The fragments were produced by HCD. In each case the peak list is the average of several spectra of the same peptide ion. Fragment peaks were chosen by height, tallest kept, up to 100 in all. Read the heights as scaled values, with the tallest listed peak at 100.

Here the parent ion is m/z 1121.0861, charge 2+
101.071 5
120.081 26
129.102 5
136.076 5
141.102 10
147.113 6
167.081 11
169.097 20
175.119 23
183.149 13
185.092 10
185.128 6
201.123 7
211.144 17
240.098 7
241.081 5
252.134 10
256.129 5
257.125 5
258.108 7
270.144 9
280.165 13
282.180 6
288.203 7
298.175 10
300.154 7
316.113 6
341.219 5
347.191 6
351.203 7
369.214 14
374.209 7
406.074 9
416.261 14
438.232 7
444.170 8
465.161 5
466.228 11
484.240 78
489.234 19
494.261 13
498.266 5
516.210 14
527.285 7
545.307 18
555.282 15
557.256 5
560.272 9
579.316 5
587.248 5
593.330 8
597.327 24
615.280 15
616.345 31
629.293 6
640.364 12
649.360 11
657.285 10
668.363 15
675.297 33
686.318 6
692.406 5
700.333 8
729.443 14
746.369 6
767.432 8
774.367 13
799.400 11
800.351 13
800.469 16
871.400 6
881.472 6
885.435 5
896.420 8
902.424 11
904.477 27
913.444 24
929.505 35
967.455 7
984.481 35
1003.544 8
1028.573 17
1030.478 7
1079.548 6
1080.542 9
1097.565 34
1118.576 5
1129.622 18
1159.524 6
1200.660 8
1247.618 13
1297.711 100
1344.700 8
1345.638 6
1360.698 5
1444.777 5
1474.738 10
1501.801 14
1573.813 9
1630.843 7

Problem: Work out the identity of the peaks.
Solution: 120.081 = Imm-F | 129.102 = y1-H2O+ | 141.102 = a2+ | 147.113 = y1+ | 169.097 = b2+ | 282.180 = b3+ | 341.219 = a4+ | 347.191 = y3+ | 351.203 = b4-H2O+ | 369.214 = b4+ | 494.261 = y4+ | 527.285 = a6+ | 555.282 = b6+ | 593.330 = y5+ | 640.364 = a7+ | 668.363 = b7+ | 692.406 = y6+ | 767.432 = b8+ | 881.472 = b9+ | 904.477 = y8+ | 1003.544 = y9+ | 1118.576 = y10+ | 1247.618 = y11+ | 1360.698 = y12+ | 1474.738 = y13+ | 1573.813 = y14+ | 1630.843 = b16-H2O+

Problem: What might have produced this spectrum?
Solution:
#1 APLSGEIVNIEDVPDVVFAEK (confidence 99%)

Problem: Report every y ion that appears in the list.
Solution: y1, y3, y4, y5, y6, y8, y9, y10, y11, y12, y13 and y14.